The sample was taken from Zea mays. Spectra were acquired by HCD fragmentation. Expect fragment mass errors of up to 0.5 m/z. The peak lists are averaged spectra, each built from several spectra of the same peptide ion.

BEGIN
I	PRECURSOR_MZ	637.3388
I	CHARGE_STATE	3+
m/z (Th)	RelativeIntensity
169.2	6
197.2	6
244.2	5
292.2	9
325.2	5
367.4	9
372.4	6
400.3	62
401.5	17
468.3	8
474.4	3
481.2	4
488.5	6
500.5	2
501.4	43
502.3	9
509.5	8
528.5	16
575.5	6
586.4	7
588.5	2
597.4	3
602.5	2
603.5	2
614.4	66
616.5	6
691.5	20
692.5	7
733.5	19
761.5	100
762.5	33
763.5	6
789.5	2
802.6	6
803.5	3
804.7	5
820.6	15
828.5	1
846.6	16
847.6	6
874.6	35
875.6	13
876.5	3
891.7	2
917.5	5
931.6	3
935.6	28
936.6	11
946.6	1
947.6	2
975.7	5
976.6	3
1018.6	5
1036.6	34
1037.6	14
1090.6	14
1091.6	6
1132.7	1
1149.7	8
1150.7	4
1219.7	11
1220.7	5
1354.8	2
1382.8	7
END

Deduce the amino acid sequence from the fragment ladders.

Precursor m/z 637.3388, charge 3+, neutral mass 1908.995 Da.

y series | from C-terminus | start H2O + H+ (19.018):
y? 400.3: +381.3 = an open gap
y? 528.5: +128.2 = K/Q
y? 691.5: +163.0 = Y
y? 820.6: +129.1 = E
y? 935.6: +115.0 = D
y? 1036.6: +101.0 = T
y? 1149.7: +113.1 = L/I
Whole peptide (MH+) minus the last y ion: 760.3 = an open gap

b ions read from the N-terminal end; the starting point is a proton (1.007):
b2 244.2: +243.2 = possibly D + K/Q, or E + N, or G + W, or R + S
b3 372.4: +128.2 = K/Q
b4 501.4: +129.0 = E
b5 614.4: +113.0 = L/I
b6 761.5: +147.1 = F
b7 874.6: +113.1 = L/I
b8 975.7: +101.1 = T
b9 1090.6: +114.9 = D
b10 1219.7: +129.1 = E
b11 1382.8: +163.1 = Y

Together the steps give {243.2}(K/Q)ELFLTDEY(K/Q){381.3}, with each open stretch written as its mass. L stands for leucine or isoleucine, which have the same mass.

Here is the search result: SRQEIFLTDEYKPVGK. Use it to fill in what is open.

243.2: SR, 243.133 by calculation
381.3: PVGK, 381.238 by calculation
Total: 1908.995 Da calculated, 1908.995 Da from the precursor.

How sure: firm
Identified fragments: b6 (761.5); b5 (614.4); y4 (400.3); b4 (501.4); b7 (874.6); y9 (1036.6); b6 isotope (762.5); y8 (935.6); y6 (691.5); a6 (733.5); y4 isotope (401.5); y5 (528.5); a7 (846.6); y7 (820.6); b9 (1090.6); y9 isotope (1037.6); b7 isotope (875.6); y8 isotope (936.6); b10 (1219.7); b4 isotope (502.3); y10 (1149.7); y8++ (468.3); a5 (586.4); y6 isotope (692.5); b11 (1382.8); b9 isotope (1091.6); b8++ (488.5); y7-H2O (802.6); b3 (372.4); y10++ (575.5); b8 (975.7); y9-H2O (1018.6); b2 (244.2); b10 isotope (1220.7); b13++ (804.7); y8-H2O (917.5); y10 isotope (1150.7); b8 isotope (976.6); b5-NH3 (597.4)